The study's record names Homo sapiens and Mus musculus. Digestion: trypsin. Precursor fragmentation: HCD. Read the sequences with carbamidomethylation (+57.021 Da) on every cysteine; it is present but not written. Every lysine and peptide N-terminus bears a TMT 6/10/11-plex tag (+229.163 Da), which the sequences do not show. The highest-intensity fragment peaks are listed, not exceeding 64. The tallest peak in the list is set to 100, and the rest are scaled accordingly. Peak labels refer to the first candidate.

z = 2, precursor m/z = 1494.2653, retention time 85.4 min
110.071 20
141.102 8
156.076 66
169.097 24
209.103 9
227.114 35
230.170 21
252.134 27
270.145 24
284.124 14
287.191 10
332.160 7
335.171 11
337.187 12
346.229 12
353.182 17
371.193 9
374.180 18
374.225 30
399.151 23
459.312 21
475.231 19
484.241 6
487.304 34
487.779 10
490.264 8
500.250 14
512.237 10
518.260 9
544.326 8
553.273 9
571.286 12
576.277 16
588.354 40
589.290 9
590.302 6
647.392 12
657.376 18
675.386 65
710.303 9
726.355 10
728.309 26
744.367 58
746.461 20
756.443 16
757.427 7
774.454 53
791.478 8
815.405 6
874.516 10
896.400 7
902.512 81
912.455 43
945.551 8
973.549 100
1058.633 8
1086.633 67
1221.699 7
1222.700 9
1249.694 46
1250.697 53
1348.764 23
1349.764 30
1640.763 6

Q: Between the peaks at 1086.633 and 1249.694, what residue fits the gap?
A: The separation is 163.061, consistent with tyrosine (Y) at residue mass 163.063.

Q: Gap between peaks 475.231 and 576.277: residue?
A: Observed 101.046, residue mass 101.048, matched to threonine (T).

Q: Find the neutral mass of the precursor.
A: First m/z − 1.00728, then × 2: 2986.516 Da.

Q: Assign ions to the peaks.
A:
* 156.076 = y1 +H
* 227.114 = y2 +A
* 374.180 = y3 +F
* 475.231 = y4 +T
* 576.277 = y5 +T
* 744.367 = y7 +PA
* 815.405 = y8 +A
* 912.455 = y9 +P
* 287.191 = b1 +G
* 374.225 = b2 +S
* 487.304 = b3 +I
* 588.354 = b4 +T
* 675.386 = b5 +S
* 774.454 = b6 +V
* 902.512 = b7 +Q
* 973.549 = b8 +A
* 1086.633 = b9 +I
* 1249.694 = b10 +Y
* 1348.764 = b11 +V
* 209.103 = y2-H2O
* 726.355 = y7-H2O
* 657.376 = b5-H2O
* 756.443 = b6-H2O
* 346.229 = a2
* 459.312 = a3
* 647.392 = a5
* 746.461 = a6
* 874.516 = a7
* 945.551 = a8
* 1058.633 = a9
* 1221.699 = a10
* 141.102 = int. PA-CO
* 169.097 = int. PA
* 252.134 = int. PAT-H2O
* 270.145 = int. PAT
* 284.124 = int. PAD
* 337.187 = int. PAPA
* 371.193 = int. PATT
* 399.151 = int. PADD
* 512.237 = int. PADDL
* 518.260 = int. PATTF
* 110.071 = imm H
* 230.170 = cleaved tag
* 1222.700 = a10 isotope
* 1250.697 = b10 isotope
* 1349.764 = b11 isotope

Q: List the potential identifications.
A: GSITSVQAIYVPADDLTDPAPATTFAH (99%)